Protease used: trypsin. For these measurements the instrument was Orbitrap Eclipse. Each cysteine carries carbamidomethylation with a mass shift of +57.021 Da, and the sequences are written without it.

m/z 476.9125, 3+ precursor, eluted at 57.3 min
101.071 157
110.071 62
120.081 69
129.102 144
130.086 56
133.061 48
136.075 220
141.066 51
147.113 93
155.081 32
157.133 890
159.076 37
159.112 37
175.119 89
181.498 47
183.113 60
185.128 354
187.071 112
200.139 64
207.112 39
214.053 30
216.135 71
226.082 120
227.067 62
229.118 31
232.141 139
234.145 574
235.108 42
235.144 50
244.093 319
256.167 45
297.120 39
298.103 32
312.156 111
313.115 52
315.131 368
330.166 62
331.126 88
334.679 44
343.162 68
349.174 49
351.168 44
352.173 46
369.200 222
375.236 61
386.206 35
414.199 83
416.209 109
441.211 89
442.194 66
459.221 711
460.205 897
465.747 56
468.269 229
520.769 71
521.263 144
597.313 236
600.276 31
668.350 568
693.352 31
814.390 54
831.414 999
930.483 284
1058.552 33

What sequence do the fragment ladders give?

A neutral mass of 1427.716 Da follows from the precursor at m/z 476.9125 with charge 3+.

We read the y series from the C-terminus, starting from water plus a proton (19.018):
y1 175.119: +156.101 = R
y2 232.141: +57.022 = G
y3 369.200: +137.059 = H
y4 468.269: +99.069 = V
y5 597.313: +129.044 = E
y6 668.350: +71.037 = A
y7 831.414: +163.064 = Y
y8 930.483: +99.069 = V
y9 1058.552: +128.069 = Q
From: last y ion; to: whole peptide (MH+); difference: 370.17 = a stretch that the mass alone does not identify

b ions read from the N-terminal end; the starting point is a proton (1.007):
b2 185.128: +184.121 = a gap that may be A + L/I (this step gives no order)
b3 256.167: +71.039 = A

b 256.167 plus y 1058.552 differs from the neutral mass plus two protons by 115.01 = D

So far the sequence reads <184.121>ADQVYAEVHGR, with masses in place of the unread parts.

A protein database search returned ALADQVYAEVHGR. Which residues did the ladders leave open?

AL accounts for the 184.121 gap (calc. 184.121).
Total: 1427.716 Da calculated, 1427.716 Da from the precursor.

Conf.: very high
What each peak is: 831.414 = y7 | 157.133 = a2 | 668.350 = y6 | 315.131 = ADQ internal | 185.128 = b2 | 244.093 = DQ internal | 930.483 = y8 | 597.313 = y5 | 468.269 = y4 | 369.200 = y3 | 136.075 = immonium Y | 101.071 = immonium Q | 521.263 = y9-NH3++ | 232.141 = y2 | 187.071 = AD internal | 416.209 = y7++ | 175.119 = y1 | 414.199 = ADQV internal | 520.769 = y9-H2O++ | 343.162 = DQV internal | 110.071 = immonium H | 465.747 = y8++ | 814.390 = y7-NH3 | 352.173 = y3-NH3 | 256.167 = b3 | 334.679 = y6++ | 235.108 = YA internal | 207.112 = YA-CO internal | 159.076 = AD-CO internal | 1058.552 = y9 | 229.118 = EV internal